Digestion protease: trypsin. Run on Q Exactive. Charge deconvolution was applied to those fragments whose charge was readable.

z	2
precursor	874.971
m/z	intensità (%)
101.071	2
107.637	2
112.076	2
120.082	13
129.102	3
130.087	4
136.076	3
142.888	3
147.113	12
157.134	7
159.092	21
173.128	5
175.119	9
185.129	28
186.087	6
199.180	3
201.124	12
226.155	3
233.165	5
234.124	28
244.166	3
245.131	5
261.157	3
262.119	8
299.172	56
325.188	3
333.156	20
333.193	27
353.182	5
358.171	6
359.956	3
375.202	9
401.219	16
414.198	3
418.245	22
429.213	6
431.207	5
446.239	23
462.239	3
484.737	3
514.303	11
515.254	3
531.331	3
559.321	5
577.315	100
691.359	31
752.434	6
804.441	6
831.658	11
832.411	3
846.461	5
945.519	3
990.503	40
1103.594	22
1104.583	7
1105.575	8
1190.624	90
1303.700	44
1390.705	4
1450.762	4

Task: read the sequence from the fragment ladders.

The precursor appears at m/z 874.971 with charge 2+; its neutral mass is 1747.927 Da.

y series, C-terminal residue first, counted from water plus a proton (19.018):
y1 147.113: +128.095 = K
y2 333.193: +186.080 = W
y4 577.315: +244.122 = a gap (could be F + P, or L/I + M, in either order)
y5 691.359: +114.044 = N
y6 804.441: +113.082 = L/I
y? 990.503: +186.062 = a gap (could be W, or A + D, or E + G, in either order)
y? 1103.594: +113.091 = L/I
y? 1190.624: +87.030 = S
y? 1303.700: +113.076 = L/I
y? 1450.762: +147.062 = F
Difference between MH+ and the last y ion: 298.17 = an open gap

b series from the N-terminal end, starting value H+ (1.007):
b2 185.129: +184.122 = a gap (could be A + L/I, in either order)
b3 299.172: +114.043 = N
b4 446.239: +147.067 = F
b5 559.321: +113.082 = L/I

From these steps alone: [gap 184.122]NFLSL[gap 186.062]LN[gap 244.122]WK. Any L could be I.

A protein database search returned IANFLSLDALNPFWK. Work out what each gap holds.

IA weighs 184.121, for the gap of 184.122.
DA weighs 186.064, for the gap of 186.062.
PF weighs 244.121, for the gap of 244.122.
Total: 1747.930 Da calculated, 1747.927 Da from the precursor.

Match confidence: almost certain, 99%
Interpreted peaks:
imm. F	120.08
y1-H2O	129.10
y1-NH3	130.09
y1	147.11
a2	157.13
imm. W	159.09
int. LS-CO	173.13
b2	185.13
int. AN	186.09
int. LS	201.12
int. NF-CO	234.12
int. PF	245.13
int. NF	262.12
b3	299.17
int. LNP	325.19
int. ANF	333.16
y2	333.19
int. NFL	375.20
int. DALN	414.20
a4	418.25
b4-NH3	429.21
int. PFW	431.21
b4	446.24
int. NFLS	462.24
a5	531.33
b5	559.32
y4	577.32
y5	691.36
y6	804.44
y8	990.50
y9	1103.59
y10	1190.62
y11	1303.70
y12	1450.76